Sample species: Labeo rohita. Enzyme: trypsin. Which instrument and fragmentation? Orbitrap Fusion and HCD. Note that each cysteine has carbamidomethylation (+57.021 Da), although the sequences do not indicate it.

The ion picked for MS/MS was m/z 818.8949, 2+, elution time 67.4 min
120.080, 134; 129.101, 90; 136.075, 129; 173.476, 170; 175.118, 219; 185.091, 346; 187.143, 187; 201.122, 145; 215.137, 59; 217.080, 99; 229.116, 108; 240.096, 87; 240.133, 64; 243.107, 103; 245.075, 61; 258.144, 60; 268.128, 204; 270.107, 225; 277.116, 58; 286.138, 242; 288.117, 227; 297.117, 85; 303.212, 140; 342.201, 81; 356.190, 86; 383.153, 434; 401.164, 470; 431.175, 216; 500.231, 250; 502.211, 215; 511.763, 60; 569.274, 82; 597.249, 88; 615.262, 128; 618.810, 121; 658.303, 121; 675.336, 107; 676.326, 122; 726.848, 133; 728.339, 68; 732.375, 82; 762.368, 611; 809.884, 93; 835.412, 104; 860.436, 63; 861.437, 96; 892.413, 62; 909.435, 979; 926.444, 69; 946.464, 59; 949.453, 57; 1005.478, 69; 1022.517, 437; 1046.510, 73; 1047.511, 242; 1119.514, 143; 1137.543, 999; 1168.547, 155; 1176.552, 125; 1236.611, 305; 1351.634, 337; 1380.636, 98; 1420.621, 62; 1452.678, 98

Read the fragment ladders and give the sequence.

Neutral precursor mass: 1635.775 Da, from m/z 818.8949 at charge 2+.

The y series is read from the C-terminus and starts from water plus a proton (19.018):
y1 175.118: +156.100 = R
y2 303.212: +128.094 = K
y? 675.336: +372.124 = residues left unassigned
y? 762.368: +87.032 = S
y? 909.435: +147.067 = F
y? 1022.517: +113.082 = L/I
y? 1137.543: +115.026 = D
y? 1236.611: +99.068 = V
y? 1351.634: +115.023 = D
y? 1452.678: +101.044 = T
From the final y ion to the full peptide (MH+): 184.10 = possibly A + L/I, or P + S

For the b series, read from the N-terminus and start from a proton (1.007):
b2 185.091: +184.084 = possibly P + S
b3 286.138: +101.047 = T
b4 401.164: +115.026 = D
b5 500.231: +99.067 = V
b6 615.262: +115.031 = D
b7 728.339: +113.077 = L/I

The steps fix [184.084 Da]TDVDLFS[372.124 Da]KR, where a mass stands for residues that they leave open. L is written for L/I.

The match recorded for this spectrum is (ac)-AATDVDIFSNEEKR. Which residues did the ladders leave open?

184.084: (ac)-AA, 184.085 by calculation
372.124: NEE, 372.128 by calculation
Peptide mass: 1635.774 Da (calculated).

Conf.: 0.99
Assigned peaks: 120.080 Imm-F | 175.118 y(1) | 185.091 b(2) | 201.122 int DI-CO | 217.080 int TD | 229.116 int DI | 258.144 a(3) | 268.128 b(3)-H2O | 270.107 int ATD-H2O | 286.138 b(3) | 288.117 int ATD | 303.212 y(2) | 383.153 b(4)-H2O | 401.164 b(4) | 431.175 int TDVD | 500.231 b(5) | 511.763 y(8) 2+ | 569.274 y(9) 2+ | 597.249 b(6)-H2O | 615.262 b(6) | 618.810 y(10) 2+ | 675.336 y(5) | 676.326 y(11) 2+ | 726.848 y(12) 2+ | 728.339 b(7) | 762.368 y(6) | 809.884 parent-H2O 2+ | 892.413 y(7)-NH3 | 909.435 y(7) | 1022.517 y(8) | 1137.543 y(9) | 1236.611 y(10) | 1351.634 y(11) | 1452.678 y(12)
Probable second peptide in the scan: GAWVHPEIDNPEYNPDAEIYK [z=3] - 835.412 y(7) | 949.453 y(8) | 1005.478 b(9) | 1119.514 b(10)